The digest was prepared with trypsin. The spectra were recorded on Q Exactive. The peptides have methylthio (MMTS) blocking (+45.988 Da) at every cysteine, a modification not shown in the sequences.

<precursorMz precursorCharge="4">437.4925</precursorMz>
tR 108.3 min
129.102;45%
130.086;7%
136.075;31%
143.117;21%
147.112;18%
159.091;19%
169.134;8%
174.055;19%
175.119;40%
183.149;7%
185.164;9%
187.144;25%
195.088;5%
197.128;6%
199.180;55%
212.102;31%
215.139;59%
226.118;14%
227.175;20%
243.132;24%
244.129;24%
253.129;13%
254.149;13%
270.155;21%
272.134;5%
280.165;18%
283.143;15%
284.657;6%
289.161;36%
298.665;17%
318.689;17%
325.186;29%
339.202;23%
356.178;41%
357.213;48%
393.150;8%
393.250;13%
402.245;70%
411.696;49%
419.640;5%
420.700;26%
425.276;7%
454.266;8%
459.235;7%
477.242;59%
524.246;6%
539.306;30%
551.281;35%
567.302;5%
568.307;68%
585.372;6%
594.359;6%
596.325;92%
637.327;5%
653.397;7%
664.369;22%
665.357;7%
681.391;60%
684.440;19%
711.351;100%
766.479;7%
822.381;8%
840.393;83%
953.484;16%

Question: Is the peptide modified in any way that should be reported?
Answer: No, none to report.

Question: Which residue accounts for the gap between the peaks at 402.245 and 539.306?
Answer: A difference of 137.061 is observed; it matches histidine (H), residue mass 137.059.

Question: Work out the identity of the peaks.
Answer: y1 175.119, y2 289.161, y3 402.245, y4 539.306, y4++ 270.155, y5 596.325, y5++ 298.665, y6 711.351, y6++ 356.178, y7 840.393, y7++ 420.700, y8 953.484, y8++ 477.242, b2 244.129, b3 357.213, b4 454.266, b5 568.307, b5++ 284.657, b6 681.391, y2-NH3 272.134, y7-H2O 822.381, y7-H2O++ 411.696, b2-H2O 226.118, b3-H2O 339.202, b5-NH3 551.281, b6-NH3 664.369, a6 653.397, int. GH 195.088, int. LL-CO 199.180, int. PN 212.102, int. LE-CO 215.139, int. LL 227.175, int. LE 243.132, int. IPN 325.186

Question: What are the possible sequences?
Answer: DKIPNLLLEDGHLNR 99%

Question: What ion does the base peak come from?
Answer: m/z: 711.351 | Ion: y6 | Description: the last 6 residues (DGHLNR), charge 1+

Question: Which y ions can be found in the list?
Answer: y1, y2, y3, y4, y5, y6, y7 and y8.

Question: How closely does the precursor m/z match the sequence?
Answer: The error is -0.9 ppm relative to the theoretical m/z of 437.4929.

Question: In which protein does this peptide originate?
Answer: Dephospho-CoA kinase CAB5 (CAB5, Q03941), residues 56 to 70.